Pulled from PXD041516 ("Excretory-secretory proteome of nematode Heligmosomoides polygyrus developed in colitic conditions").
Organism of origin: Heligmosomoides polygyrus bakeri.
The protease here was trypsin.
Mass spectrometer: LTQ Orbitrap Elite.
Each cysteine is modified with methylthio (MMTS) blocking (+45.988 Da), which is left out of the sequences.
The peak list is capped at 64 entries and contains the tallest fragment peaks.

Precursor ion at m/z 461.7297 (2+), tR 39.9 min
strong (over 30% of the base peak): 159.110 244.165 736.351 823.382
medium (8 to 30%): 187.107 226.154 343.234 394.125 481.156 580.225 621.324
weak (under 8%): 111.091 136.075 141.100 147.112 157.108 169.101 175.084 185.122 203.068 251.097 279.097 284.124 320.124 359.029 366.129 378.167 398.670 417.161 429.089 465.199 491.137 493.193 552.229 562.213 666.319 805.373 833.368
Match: VSDYDVPK
Confidence: very high
Modified residues: none
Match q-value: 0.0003
From protein: Transthyretin-like family protein (HPBE_LOCUS9297, A0A183FP05)
Residues the ladder does not order: none
Ion assignments: 147.112 y(1) +K | 244.165 y(2) +P | 343.234 y(3) +V | 621.324 y(5) +YD | 736.351 y(6) +D | 823.382 y(7) +S | 187.107 b(2) +VS | 465.199 b(4) +DY | 580.225 b(5) +D | 226.154 y(2)-H2O | 805.373 y(7)-H2O | 284.124 b(3)-H2O | 562.213 b(5)-H2O | 159.110 a(2) | 552.229 a(5) | 203.068 int. SD | 279.097 int. DY | 366.129 int. SDY | 378.167 int. YDV | 394.125 int. DYD | 481.156 int. SDYD | 493.193 int. DYDV | 136.075 imm(Y)